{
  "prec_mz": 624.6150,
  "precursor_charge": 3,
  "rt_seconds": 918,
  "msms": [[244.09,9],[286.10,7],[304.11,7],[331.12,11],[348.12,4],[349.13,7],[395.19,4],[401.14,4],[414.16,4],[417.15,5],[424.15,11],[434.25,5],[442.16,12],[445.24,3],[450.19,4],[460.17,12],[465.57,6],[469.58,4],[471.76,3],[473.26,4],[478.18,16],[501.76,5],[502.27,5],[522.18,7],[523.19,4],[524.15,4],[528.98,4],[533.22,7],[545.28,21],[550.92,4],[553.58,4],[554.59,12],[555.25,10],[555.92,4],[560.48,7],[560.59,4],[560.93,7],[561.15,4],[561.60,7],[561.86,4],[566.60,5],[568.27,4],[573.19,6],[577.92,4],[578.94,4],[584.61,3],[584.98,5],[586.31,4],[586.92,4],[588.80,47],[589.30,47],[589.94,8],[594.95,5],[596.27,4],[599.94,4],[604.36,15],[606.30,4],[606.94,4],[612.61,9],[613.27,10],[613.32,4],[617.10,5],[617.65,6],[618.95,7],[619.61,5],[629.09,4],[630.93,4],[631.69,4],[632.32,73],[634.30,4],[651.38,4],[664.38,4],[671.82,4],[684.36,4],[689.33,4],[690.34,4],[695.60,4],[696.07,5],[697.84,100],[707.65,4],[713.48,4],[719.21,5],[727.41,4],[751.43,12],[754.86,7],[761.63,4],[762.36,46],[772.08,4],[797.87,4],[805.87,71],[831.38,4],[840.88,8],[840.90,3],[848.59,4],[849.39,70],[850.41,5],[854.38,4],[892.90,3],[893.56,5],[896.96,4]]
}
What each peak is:
ion	m/z
y3	434.25
y5	604.36
y6	751.43
y8^2	473.26
y9^2	501.76
y10^2	545.28
y11^2	588.80
y12^2	632.32
y13^2	697.84
y14^2	762.36
y15^2	805.87
y16^2	849.39
y16^3	566.60
y17^2	892.90
b4	349.13
b5	478.18
y13-17^2	689.33
y16-17^2	840.88
b3-18	244.09
b4-18	331.12
b5-18	460.17
a5	450.19
precursor-17^3	618.95
internal SEM	348.12
y11^2 13C	589.30
Ranked matches:
  SSSSEMSSSGGHFGLKMR (prob. 0.99)
Modifications: none; Formula: C75H122N24O28S2; Mass error: -3.7 ppm; Intensity explained: 62%; Cleavages seen: 13 of 17; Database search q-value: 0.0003; Measured neutral mass: 1870.823 Da

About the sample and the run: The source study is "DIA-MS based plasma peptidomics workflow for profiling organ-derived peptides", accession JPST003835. Derived from Mus musculus. Recorded for this sample: material: muscle; extract: endogenous peptide extract. Which protease was used? None; the peptides were measured undigested. The mass spectrometer used for acquisition was timsTOF HT.